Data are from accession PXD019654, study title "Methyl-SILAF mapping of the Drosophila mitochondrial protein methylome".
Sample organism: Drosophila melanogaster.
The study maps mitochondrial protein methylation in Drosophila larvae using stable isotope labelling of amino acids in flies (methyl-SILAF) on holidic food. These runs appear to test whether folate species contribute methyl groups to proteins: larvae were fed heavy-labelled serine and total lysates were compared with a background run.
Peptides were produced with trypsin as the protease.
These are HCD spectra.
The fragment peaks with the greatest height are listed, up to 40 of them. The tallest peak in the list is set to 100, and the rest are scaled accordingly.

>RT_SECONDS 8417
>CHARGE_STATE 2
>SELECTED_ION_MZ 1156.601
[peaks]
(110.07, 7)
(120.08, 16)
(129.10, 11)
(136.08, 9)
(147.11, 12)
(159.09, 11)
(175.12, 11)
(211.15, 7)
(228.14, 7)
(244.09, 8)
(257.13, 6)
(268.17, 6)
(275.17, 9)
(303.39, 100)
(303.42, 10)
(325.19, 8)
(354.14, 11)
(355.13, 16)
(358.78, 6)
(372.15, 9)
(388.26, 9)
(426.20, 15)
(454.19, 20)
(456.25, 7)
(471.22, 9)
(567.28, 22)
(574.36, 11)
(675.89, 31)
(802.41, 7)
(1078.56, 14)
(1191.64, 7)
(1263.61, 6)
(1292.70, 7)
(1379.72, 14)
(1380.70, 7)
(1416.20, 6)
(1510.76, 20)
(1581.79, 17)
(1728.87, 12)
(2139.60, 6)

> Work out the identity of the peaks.
120.08 [immonium F]; 129.10 [y1-H2O+]; 147.11 [y1+]; 228.14 [internal LN]; 244.09 [internal QD]; 257.13 [b3+]; 275.17 [y3+]; 354.14 [b4-H2O+]; 355.13 [b4-NH3+]; 372.15 [b4+]; 388.26 [y4+]; 454.19 [b5-NH3+]; 471.22 [b5+]; 567.28 [b6-NH3+]; 574.36 [y6+]; 802.41 [b8+]; 1078.56 [y10+]; 1191.64 [y11+]; 1292.70 [y12+]; 1379.72 [y13+]; 1510.76 [y14+]; 1581.79 [y15+]; 1728.87 [y16+]

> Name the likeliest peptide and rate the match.
QAGDVLFAMSTLNFQDSVLGAK
Certainty: 0.90

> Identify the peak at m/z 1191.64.
Identity of m/z 1191.64: y11+ - the last 11 residues (LNFQDSVLGAK), charge 1+.